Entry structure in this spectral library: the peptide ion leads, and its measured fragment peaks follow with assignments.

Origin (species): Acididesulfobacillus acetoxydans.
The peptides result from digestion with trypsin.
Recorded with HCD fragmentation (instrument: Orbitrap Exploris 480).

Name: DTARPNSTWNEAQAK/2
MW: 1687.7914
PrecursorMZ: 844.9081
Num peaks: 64
101.071 19 imm Q
129.103 42 y1-H2O
130.066 8
130.086 15 y1-NH3
147.113 46 y1
159.092 12 imm W
200.104 14 int. AQ
200.141 14 y2-H2O
217.083 7 b2
218.151 79 y2
244.093 15 int. NE
328.199 22 y3-H2O
329.184 31 y3-NH3
346.211 41 y3
417.247 48 y4
430.180 9
444.222 44 b4
472.206 7
506.239 7 b9-H2O 2+
546.293 15 y5
572.266 24 b10 2+
600.302 15
623.293 10 y11 2+
627.779 7 b11-H2O 2+
628.282 11 b11-NH3 2+
628.774 8
636.787 74 b11 2+
655.315 12 b6
660.332 16 y6
663.302 10 b12-H2O 2+
663.795 11 b12-NH3 2+
672.306 32 b12 2+
681.347 10
699.370 41
736.331 9 b13 2+
736.854 10
742.348 11 b7
763.349 10 b14-NH3 2+
771.852 23 b14 2+
787.393 95 y14 2+
822.891 10
823.398 13
825.387 7 b8-H2O
827.469 16
827.881 8
829.362 8
835.905 32 p-H2O 2+
836.396 100 p-NH3 2+
1001.483 10 a9
1029.477 49 b9
1034.503 9 y9
1143.520 44 b10
1228.572 13 y11-NH3
1244.568 21 a11
1245.589 44 y11
1272.570 65 b11
1315.603 14 a12
1326.589 7 b12-NH3
1343.602 85 b12
1443.666 15 a13
1471.665 61 b13
1514.702 13 a14
1542.699 34 b14
1560.705 8
ID confidence: 99%

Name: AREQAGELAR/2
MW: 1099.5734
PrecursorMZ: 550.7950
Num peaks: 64
101.072 15 imm Q
110.072 18
112.088 8 imm R-NH3
129.103 43
157.109 7 y1-H2O
158.093 8 y1-NH3
173.094 7
175.120 98 y1
201.088 8
211.120 15 b2-NH3
228.149 7 b2
229.131 7 y2-NH3
269.125 19
286.152 23
329.149 9 int. EQA
343.210 7
359.242 16 y3
407.745 11
423.215 8
441.749 7
449.766 7
450.269 38
485.296 7
485.796 56
501.790 7
506.768 12 y9-NH3 2+
514.789 6
520.298 7
524.292 7
528.301 12
528.793 7
529.298 7
532.803 20
533.286 23
533.777 12
539.310 8
541.310 56
541.804 100
542.794 11
545.306 17 y5
616.343 19 y6
640.359 9
641.357 15
646.355 10
676.416 16
677.418 36
678.432 9
742.354 34 b7
744.402 15 y7
745.420 7
754.441 11
771.468 6
797.422 8
813.479 13
814.480 46
855.438 21 b8
873.450 29 y8
874.464 26
898.487 12
924.523 8
925.512 53
926.491 33
927.476 11
943.506 11
ID confidence: 99%

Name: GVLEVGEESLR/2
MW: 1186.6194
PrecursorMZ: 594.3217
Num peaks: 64
101.071 2
102.055 2 imm E
104.053 2
110.072 5
120.082 4
129.103 16 a2
130.087 1
131.082 3
136.076 4
157.098 8 b2
157.134 3
159.078 3
175.120 7 y1
185.130 3
185.166 2
187.072 1 int. GE
187.109 1
199.182 2
201.125 2 int. SL
215.140 6 int. LE-CO
221.131 2
225.161 2
226.120 2
243.135 13 int. LE
246.158 2
270.182 9 b3
272.161 3
286.141 2 int. EVG
288.204 1 y2
329.682 1
342.204 2 int. VLE
357.216 1
371.232 4
375.239 3 y3
395.213 1 y7 2+
399.225 6 b4
470.297 2
504.280 5 y4
528.767 1
545.803 2
554.803 100
585.316 2 p-H2O 2+
608.339 1
622.330 2
633.324 4 y5
658.357 7
664.880 1
678.378 1
678.878 1
690.345 43 y6
705.382 5
742.427 1
771.424 2
789.415 36 y7
818.469 6
829.415 3
843.451 2
900.445 3
917.530 2
918.457 24 y8
934.482 2
1030.519 2
1031.539 11 y9
1143.589 2
ID confidence: 99%

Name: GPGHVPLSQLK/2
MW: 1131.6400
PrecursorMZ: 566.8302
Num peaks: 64
101.071 4 imm Q
102.056 9
104.053 32
110.072 7 imm H
127.087 10 a2
129.103 15 y1-H2O
130.087 8 y1-NH3
147.114 20 y1
155.082 5 b2
161.076 5
172.109 7
187.073 8
189.070 27
199.182 3
209.141 3 int. HV-CO
215.141 3
227.177 4
237.138 6 int. HV
243.136 3
246.182 5
260.198 10 y2
290.119 4
300.157 11
317.221 6
318.114 42
321.170 12 a4
349.164 19 b4
386.168 6
403.207 6
408.232 3
420.238 30 a5
426.236 8 int. PLSQ
430.222 4 b5-H2O
431.197 5
446.265 6
448.233 51 b5
457.204 6
461.280 6 y8 2+
475.293 9 y4
485.241 3
538.321 5 y10 2+
539.330 6
549.314 11
556.281 4
557.823 6 p-H2O 2+
631.345 47
658.368 4 b7
685.429 100 y6
702.381 59
736.385 5
745.404 4 b8
784.499 26 y7
805.406 4
815.467 27
835.461 3
855.451 3 b9-H2O
873.465 13 b9
905.477 4
921.554 5 y8
944.511 7
978.581 13 y9
983.525 3
986.551 5 b10
1001.531 32
ID confidence: 99%

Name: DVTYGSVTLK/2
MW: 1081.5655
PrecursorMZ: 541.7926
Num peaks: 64
101.072 5
104.053 6
110.073 5
120.082 6
127.088 6
129.103 20 y1-H2O
130.087 5 y1-NH3
136.076 11 imm Y
141.103 3
142.087 4
143.119 3
147.114 12 y1
169.098 9
175.120 6
185.167 8
186.125 43
187.109 100 a2
197.129 2
201.125 2 int. VT
213.162 3
214.120 14
215.104 31 b2
216.101 5
217.136 3
237.125 26 int. TY-CO
248.162 3
260.199 7 y2
265.120 4 int. TY
270.146 4
282.184 4
298.142 7 b3-H2O
316.153 9 b3
327.166 3
345.169 3
361.247 12 y3
384.224 3 y7 2+
411.225 8
433.213 4
460.320 3 y4
490.235 3
502.276 2
513.379 6
524.307 6
532.794 5 p-H2O 2+
533.281 3 p-NH3 2+
547.346 3 y5
591.289 3
604.370 52 y6
632.346 4
681.394 5
686.355 2
687.353 3
704.361 4
710.367 7
722.372 2
737.424 9
767.433 37 y7
832.441 3
838.466 3
850.472 2 y8-H2O
868.478 72 y8
878.478 3
949.523 4
977.524 4
ID confidence: 99%